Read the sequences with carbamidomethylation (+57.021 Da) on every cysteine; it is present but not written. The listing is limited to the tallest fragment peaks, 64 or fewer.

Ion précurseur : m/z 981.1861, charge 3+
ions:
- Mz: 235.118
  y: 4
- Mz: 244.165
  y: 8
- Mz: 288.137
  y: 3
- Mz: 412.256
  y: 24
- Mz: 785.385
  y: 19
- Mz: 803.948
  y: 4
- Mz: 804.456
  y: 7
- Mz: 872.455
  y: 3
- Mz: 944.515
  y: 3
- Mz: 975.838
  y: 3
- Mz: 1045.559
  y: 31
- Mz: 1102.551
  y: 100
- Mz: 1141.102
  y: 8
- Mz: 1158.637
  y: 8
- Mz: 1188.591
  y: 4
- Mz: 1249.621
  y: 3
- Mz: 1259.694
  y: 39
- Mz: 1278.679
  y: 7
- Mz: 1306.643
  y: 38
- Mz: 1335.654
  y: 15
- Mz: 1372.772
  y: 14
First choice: VGMVFQHFELFPHLTITENLTIAQR
Assignment confidence: 0.90
Elemental formula: C136H209N35O36S | Monoisotopic mass: 2940.5320 Da | Mass error: +1.5 ppm | Explained intensity: 41% | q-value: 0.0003 | Protein's organism: Pseudomonas putida
Peak labels:
- 235.118: internal PH
- 288.137: b3
- 785.385: b13^2
- 803.948: y14^2
- 944.515: y8
- 1045.559: y9
- 1158.637: y10
- 1188.591: b10
- 1259.694: y11
- 1335.654: b11
- 1372.772: y12

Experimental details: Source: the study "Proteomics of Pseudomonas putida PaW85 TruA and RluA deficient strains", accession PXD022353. The sample derives from Pseudomonas putida KT2440. Peptides were generated by digestion with trypsin. Instrument for these spectra: LTQ Orbitrap XL.